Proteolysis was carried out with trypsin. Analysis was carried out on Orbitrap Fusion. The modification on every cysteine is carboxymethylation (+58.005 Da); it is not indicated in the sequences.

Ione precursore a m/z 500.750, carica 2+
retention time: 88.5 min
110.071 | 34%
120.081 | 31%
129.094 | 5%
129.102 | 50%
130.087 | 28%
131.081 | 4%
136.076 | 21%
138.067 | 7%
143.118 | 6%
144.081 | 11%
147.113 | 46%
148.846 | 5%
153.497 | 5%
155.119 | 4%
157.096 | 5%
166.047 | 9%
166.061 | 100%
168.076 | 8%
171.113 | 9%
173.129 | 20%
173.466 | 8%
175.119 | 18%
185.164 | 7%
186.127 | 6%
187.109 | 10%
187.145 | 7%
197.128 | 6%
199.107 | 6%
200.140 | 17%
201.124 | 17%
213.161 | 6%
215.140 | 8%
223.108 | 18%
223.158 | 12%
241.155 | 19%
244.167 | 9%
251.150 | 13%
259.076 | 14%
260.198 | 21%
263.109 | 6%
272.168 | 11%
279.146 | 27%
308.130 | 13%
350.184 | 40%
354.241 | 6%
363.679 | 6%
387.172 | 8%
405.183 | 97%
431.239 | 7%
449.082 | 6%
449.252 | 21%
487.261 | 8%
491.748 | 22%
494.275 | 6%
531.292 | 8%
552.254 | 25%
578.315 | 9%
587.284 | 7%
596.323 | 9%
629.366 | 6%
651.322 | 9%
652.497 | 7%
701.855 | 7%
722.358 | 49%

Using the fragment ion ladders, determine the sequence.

Precursor m/z 500.750 at 2+ works out to 999.485 Da neutral mass.

We read the y series from the C-terminus, starting from water plus a proton (19.018):
y1 147.113: +128.095 = K
y2 308.130: +161.017 = C(+58.01)
y3 405.183: +97.053 = P
y4 552.254: +147.071 = F
y5 651.322: +99.068 = V
y6 722.358: +71.036 = A
Subtract the last y ion from the whole peptide (MH+): 278.13 = an unresolved gap

Take a proton (1.007) as the start and read the b series from the N-terminus:
b1 166.061: +165.054 = H with the terminal +27.99
b2 279.146: +113.085 = L/I
b3 350.184: +71.038 = A
b4 449.252: +99.068 = V
b5 596.323: +147.071 = F
Last b ion to whole peptide (MH+, less water): 386.16 = an unresolved gap

Answer: the peptide is [+27.9949]-HIAVFPCK, with calculated mass 999.485 Da. The steps do not tell L from I, so the letters chosen there are not shown by the ladders.

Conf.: probable
Fragment annotation:
| m/z | ion |
|---|---|
| 166.061 | b1+ |
| 405.183 | y3+ |
| 129.102 | y1-H2O+ |
| 722.358 | y6+ |
| 147.113 | y1+ |
| 350.184 | b3+ |
| 110.071 | H immonium |
| 120.081 | F immonium |
| 130.087 | y1-NH3+ |
| 279.146 | b2+ |
| 552.254 | y4+ |
| 491.748 | prec-H2O++ |
| 449.252 | b4+ |
| 259.076 | internal PC |
| 251.150 | a2+ |
| 308.130 | y2+ |
| 578.315 | b5-H2O+ |
| 651.322 | y5+ |
| 596.323 | b5+ |
| 171.113 | internal AV |
| 387.172 | y3-H2O+ |
| 138.067 | a1+ |
| 431.239 | b4-H2O+ |
| 143.118 | internal AV-CO |